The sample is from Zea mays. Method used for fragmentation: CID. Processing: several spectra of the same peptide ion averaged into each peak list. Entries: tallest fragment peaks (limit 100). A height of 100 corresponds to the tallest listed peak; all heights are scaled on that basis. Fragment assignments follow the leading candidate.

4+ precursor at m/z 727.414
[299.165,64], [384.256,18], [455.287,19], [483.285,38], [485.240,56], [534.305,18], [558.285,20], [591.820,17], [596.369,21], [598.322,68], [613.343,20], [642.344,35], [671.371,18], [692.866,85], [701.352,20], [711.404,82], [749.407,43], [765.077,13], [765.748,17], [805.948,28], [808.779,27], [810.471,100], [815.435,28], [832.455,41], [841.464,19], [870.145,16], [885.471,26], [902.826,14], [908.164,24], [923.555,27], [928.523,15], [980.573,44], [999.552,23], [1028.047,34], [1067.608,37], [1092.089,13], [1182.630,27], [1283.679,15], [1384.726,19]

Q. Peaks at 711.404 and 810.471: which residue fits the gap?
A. Spacing 99.067 -> valine (V), residue mass 99.068.

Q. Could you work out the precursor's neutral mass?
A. Neutral mass = 4 × (m/z − 1.00728) = 2905.627 Da.

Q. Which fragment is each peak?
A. 299.165 (b3), 455.287 (a5), 483.285 (b5), 485.240 (y4), 534.305 (y10^2), 558.285 (int. PEFAL), 591.820 (y11^2), 596.369 (b6), 598.322 (y5), 613.343 (b11^2), 642.344 (y12^2), 671.371 (int. PEFALI), 692.866 (y13^2), 711.404 (y6), 749.407 (y14^2), 805.948 (y15^2), 808.779 (y22^3), 810.471 (y7), 832.455 (y23^3), 841.464 (y16^2), 870.145 (y24^3), 908.164 (y25^3), 923.555 (y8), 980.573 (y9), 1028.047 (y19^2), 1067.608 (y10), 1092.089 (y20^2), 1182.630 (y11), 1283.679 (y12), 1384.726 (y13)

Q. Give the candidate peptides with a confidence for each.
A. ALNLAIQKPEFALITTDSGIVLLHNSK, probability 99%

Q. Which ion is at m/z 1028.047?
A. m/z 1028.047 is identified as y19^2, representing the last 19 residues (PEFALITTDSGIVLLHNSK), charge 2+.

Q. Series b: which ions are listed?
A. b3, b5, b6 and b11.

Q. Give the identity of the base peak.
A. m/z 810.471 = y7; the last 7 residues (VLLHNSK), charge 1+.